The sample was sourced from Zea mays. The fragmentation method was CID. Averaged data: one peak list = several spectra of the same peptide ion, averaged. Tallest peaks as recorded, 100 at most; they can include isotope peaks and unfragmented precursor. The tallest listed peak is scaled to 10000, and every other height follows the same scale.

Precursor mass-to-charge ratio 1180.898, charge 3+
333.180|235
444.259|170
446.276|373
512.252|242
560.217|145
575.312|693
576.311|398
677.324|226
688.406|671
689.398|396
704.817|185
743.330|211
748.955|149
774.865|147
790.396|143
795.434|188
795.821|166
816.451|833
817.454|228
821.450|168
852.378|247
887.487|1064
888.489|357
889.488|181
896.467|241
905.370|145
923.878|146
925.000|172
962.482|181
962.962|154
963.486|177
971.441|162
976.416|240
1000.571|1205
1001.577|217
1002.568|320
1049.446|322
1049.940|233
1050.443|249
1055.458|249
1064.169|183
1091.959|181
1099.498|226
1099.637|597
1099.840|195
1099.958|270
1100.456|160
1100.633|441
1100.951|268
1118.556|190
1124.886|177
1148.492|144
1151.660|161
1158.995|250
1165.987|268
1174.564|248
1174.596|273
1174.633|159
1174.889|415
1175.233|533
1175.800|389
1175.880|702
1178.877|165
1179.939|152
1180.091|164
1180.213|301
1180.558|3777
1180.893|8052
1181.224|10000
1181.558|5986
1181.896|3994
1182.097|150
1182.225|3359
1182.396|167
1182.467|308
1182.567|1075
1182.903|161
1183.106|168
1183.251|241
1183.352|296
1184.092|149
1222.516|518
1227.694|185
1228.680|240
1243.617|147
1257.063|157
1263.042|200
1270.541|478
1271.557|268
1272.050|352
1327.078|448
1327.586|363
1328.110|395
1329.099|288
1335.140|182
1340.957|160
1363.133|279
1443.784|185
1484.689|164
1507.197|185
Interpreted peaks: y2 = 333.18, y3 = 446.28, y4 = 575.31, y5 = 688.41, y6 = 816.45, y7 = 887.49, y7²⁺ = 444.26, y8 = 1000.57, y9 = 1099.64, y10 = 1227.69, y12 = 1443.78, y16²⁺ = 962.96, y21²⁺ = 1243.62, y29³⁺ = 1099.50, b10 = 1055.46, b14²⁺ = 743.33, b16²⁺ = 852.38, b19²⁺ = 1049.45, b20²⁺ = 1099.96, b25²⁺ = 1363.13, b5-NH3 = 512.25, b12-NH3 = 1222.52, b17-NH3²⁺ = 923.88, b21-H2O²⁺ = 1148.49, parent³⁺ = 1180.89, y4+i = 576.31, y5+i = 689.40, y6+i = 817.45, y7+i = 888.49, y7+2i = 889.49, y8+i = 1001.58, b19²⁺+i = 1049.94, b19²⁺+2i = 1050.44, y29³⁺+i = 1099.84, b20²⁺+i = 1100.46, b20²⁺+2i = 1100.95, parent³⁺+i = 1181.22, parent³⁺+2i = 1181.56, parent³⁺+3i = 1181.90, y10+i = 1228.68
Peptide matches: {"LMNLGC[Carbamidomethyl]ATGHPSFVMSC[Carbamidomethyl]SFTN[Deamidated]QVIAQLELWK": "75%", "LMNLGC[Carbamidomethyl]ATGHPSFVMSC[Carbamidomethyl]SFTNQ[Deamidated]VIAQLELWK": "20%"}
Same sequence; the site is what is uncertain.